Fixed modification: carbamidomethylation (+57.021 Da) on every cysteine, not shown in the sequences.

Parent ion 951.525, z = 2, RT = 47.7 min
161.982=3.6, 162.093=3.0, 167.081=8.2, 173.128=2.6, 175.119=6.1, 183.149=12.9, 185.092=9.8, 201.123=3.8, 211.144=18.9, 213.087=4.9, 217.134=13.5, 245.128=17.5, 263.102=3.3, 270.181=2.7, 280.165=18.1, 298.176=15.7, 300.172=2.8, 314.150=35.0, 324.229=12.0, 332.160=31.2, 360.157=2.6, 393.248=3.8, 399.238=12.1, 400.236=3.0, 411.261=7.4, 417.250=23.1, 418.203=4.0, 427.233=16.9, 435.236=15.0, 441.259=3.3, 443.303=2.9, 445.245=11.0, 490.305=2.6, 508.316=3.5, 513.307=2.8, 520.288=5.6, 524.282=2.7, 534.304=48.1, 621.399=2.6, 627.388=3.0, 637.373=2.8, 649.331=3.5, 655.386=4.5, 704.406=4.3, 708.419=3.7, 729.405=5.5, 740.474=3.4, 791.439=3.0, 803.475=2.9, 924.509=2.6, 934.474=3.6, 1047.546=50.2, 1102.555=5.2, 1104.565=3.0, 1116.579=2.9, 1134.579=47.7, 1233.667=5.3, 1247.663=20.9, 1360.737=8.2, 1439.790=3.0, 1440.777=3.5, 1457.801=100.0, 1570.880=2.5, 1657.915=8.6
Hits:
* FPSLPLLSPSLTDVPYR (confident, 99%)
Modified residues: none
Calculated monoisotopic mass: 1901.0299 Da
Matched intensity: 85%
Bond coverage: 11 of 16
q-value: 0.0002
Measured neutral mass: 1901.035 Da
Residues the ladder does not order: F1-P2, P9-T12, P15-Y16
Matched peaks: y1 = 175.119, y3 = 435.236, y4 = 534.304, y5 = 649.331, y9 = 1047.546, y9++ = 524.282, y10 = 1134.579, y11 = 1247.663, y12 = 1360.737, y13 = 1457.801, y13++ = 729.405, y14 = 1570.880, y15 = 1657.915, b2 = 245.128, b3 = 332.160, b4 = 445.245, b6 = 655.386, y13-H2O = 1439.790, y13-NH3 = 1440.777, b3-H2O = 314.150, b4-H2O = 427.233, b6-H2O = 637.373, a2 = 217.134, a4 = 417.250, a6 = 627.388, internal PS-H2O = 167.081, internal SL-CO = 173.128, internal LP-CO = 183.149, internal PS = 185.092, internal SL = 201.123, internal LP = 211.144, internal PSL-H2O = 280.165, internal PSL = 298.176, internal LPL = 324.229, internal SLPL = 411.261, internal PSLPL = 508.316, internal PSLPLL = 621.399

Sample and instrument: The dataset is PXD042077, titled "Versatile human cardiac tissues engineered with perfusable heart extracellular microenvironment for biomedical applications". Sample from Sus scrofa domesticus. Porcine hearts decellularized and processed to ECM hydrogel; bottom-up proteomics digestion; LC-MS/MS on Q Exactive HF. Sample conditions: material: decellularized heart extracellular matrix hydrogel. The proteins underwent trypsin digestion. MS2 spectra: HCD, acquired on Q Exactive HF.